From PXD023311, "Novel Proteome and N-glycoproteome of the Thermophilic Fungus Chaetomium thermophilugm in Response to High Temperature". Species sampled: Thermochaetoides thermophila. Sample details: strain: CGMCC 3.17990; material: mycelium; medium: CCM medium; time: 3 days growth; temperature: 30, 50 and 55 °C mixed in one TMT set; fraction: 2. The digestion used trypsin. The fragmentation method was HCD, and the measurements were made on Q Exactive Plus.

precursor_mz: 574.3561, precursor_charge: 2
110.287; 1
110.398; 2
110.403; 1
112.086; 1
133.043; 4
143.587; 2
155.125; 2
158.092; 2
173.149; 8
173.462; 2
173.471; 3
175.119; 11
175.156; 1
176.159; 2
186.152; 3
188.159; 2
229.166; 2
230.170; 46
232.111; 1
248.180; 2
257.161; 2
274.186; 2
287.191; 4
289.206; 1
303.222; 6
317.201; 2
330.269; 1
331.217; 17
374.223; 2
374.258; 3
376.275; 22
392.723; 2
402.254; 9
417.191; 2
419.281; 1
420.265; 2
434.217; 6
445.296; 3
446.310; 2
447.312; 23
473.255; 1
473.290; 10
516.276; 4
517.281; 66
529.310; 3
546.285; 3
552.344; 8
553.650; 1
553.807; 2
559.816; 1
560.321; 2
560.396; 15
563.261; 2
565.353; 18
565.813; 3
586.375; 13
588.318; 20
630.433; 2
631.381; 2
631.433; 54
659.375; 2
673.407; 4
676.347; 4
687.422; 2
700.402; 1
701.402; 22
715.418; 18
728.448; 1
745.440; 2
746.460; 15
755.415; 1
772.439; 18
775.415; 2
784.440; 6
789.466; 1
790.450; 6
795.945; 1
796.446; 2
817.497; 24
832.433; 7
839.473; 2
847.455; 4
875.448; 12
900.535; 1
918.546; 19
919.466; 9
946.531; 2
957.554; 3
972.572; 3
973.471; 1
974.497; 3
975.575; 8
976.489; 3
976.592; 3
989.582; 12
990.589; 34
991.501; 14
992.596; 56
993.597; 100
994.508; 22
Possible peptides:
1) (tmt)-TADALAK(tmt) [0.99]
Precursor mass error: -3.3 ppm
Share of listed intensity explained: 43%
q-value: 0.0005
Neutral mass: 1146.698 Da
Interpreted peaks: [(376.28, "y1 +K(tmt)"), (447.31, "y2 +A"), (560.40, "y3 +L"), (631.43, "y4 +A"), (746.46, "y5 +D"), (817.50, "y6 +A"), (331.22, "b1 +(tmt)-T"), (402.25, "b2 +A"), (517.28, "b3 +D"), (588.32, "b4 +A"), (701.40, "b5 +L"), (772.44, "b6 +A"), (728.45, "y5-H2O"), (303.22, "a1"), (374.26, "a2"), (560.32, "a4"), (673.41, "a5"), (565.35, "p-H2O(2+)"), (230.17, "cleaved tag")]
Another precursor seems to contribute: (tmt)-SGVIEC(cam)VR/2 at m/z 574.82, with y1 175.12, y2 274.19, b2 374.22, y3 434.22, b3 473.29, y4 563.26, b4 586.38, y5 676.35, b5 715.42, y6 775.42, y7 832.43, b6 875.45